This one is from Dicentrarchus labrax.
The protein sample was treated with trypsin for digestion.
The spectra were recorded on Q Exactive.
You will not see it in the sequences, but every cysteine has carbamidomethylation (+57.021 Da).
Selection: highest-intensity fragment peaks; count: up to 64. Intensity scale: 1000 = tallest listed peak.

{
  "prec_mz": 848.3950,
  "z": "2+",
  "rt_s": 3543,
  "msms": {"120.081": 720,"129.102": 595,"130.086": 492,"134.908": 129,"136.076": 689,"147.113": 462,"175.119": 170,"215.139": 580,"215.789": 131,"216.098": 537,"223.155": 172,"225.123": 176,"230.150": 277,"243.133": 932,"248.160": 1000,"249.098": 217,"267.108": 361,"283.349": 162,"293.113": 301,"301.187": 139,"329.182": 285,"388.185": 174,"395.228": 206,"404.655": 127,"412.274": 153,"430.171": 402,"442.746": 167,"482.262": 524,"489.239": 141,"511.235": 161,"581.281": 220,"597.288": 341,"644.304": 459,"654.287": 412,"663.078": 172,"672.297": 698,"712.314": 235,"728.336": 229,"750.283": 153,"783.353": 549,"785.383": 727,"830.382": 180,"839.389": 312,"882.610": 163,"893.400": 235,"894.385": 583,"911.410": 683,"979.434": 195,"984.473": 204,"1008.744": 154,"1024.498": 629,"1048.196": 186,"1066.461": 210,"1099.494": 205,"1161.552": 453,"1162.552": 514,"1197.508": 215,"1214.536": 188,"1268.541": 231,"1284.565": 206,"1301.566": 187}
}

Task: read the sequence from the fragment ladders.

Precursor m/z = 848.3950, charge = 2+, neutral mass = 1694.775 Da.

We read the y series from the C-terminus, starting from water plus a proton (19.018):
y1 147.113: +128.095 = K
y2 248.160: +101.047 = T
y3 395.228: +147.068 = F
y4 482.262: +87.034 = S
y5 597.288: +115.026 = D
y6 712.314: +115.026 = D
y7 783.353: +71.039 = A
y8 911.410: +128.057 = Q
y9 1024.498: +113.088 = L/I
y10 1161.552: +137.054 = H
MH+ minus the last y ion: 534.23 = residues left unassigned

We read the b series from the N-terminus, starting from a proton (1.007):
b2 243.133: +242.126 = possibly E + L/I, or K + N (order not shown)
b? 672.297: +429.164 = residues left unassigned
b? 785.383: +113.086 = L/I
b? 984.473: +199.090 = possibly A + Q (order not shown)
b? 1099.494: +115.021 = D
b? 1214.536: +115.042 = D
b? 1301.566: +87.030 = S
Remaining mass between the last b ion and MH+ - H2O: 376.21 = residues left unassigned

Joining the ladders at b 243.133 and y 1161.552: 292.11 = possibly E + Y (order not shown)

Putting the steps together: [242.126 Da][292.11 Da]HLQADDSFTK. This is not a full sequence. L stands for leucine or isoleucine, which have the same mass.

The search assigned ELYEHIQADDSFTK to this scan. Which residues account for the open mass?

Gap 242.126 -> EL (242.127)
Gap 292.11 -> YE (292.106)
Whole peptide: calculated 1694.779 Da, measured 1694.775.

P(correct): 0.99
Ion assignments: {"imm F": 120.081, "y1-H2O": 129.102, "y1-NH3": 130.086, "imm Y": 136.076, "y1": 147.113, "a2": 215.139, "b2-H2O": 225.123, "y2-H2O": 230.150, "b2": 243.133, "y2": 248.160, "internal-EH-H2O": 249.098, "internal-EH": 267.108, "internal-YE": 293.113, "b3-H2O": 388.185, "y3": 395.228, "internal-YEH": 430.171, "y4": 482.262, "y10²⁺": 581.281, "y5": 597.288, "a5": 644.304, "b5-H2O": 654.287, "b5": 672.297, "y6": 712.314, "y7": 783.353, "b6": 785.383, "p-H2O²⁺": 839.389, "y8-H2O": 893.400, "y8-NH3": 894.385, "y8": 911.410, "b8": 984.473, "y9": 1024.498, "b9": 1099.494, "y10": 1161.552, "y10 iso1": 1162.552, "b10-NH3": 1197.508, "b10": 1214.536, "b11": 1301.566}